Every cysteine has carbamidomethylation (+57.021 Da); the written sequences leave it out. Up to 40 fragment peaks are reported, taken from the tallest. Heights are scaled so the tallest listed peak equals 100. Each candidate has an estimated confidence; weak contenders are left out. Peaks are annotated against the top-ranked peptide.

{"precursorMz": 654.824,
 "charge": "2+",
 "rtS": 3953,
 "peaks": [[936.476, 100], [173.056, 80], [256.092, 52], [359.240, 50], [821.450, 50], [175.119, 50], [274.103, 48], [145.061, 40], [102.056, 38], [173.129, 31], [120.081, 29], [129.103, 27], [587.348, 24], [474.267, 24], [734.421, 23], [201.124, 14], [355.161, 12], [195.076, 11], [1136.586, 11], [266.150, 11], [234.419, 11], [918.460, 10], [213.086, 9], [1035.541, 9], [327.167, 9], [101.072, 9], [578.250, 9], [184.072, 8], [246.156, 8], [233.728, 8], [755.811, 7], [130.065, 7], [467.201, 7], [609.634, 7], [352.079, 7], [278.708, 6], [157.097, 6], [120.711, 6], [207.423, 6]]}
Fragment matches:
175.119 → y1
246.156 → y2
359.240 → y3
474.267 → y4
587.348 → y5
734.421 → y6
821.450 → y7
936.476 → y8
1035.541 → y9
1136.586 → y10
173.056 → b1
274.103 → b2
918.460 → y8-H2O
256.092 → b2-H2O
355.161 → b3-H2O
145.061 → a1
173.129 → int TV-CO
201.124 → int TV
102.056 → imm(E)
120.081 → imm(F)
Interpretation: [Carbamyl]-ETVDSFLDLAR
Estimated confidence: 0.99
Modified residues: carbamylation on the N-terminus | Calculated monoisotopic mass: 1307.6357 Da | Share of listed intensity explained: 80% | Bonds covered: 10 of 10 | Source protein: Neutral amino acid transporter A (SLC1A4, P43007) | Residues: 166-176 | Organism: Homo sapiens | Residues the ladder does not order: none

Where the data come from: The sample originates from Homo sapiens. The peptides come from proteins digested with trypsin. Ion dissociation was performed by HCD.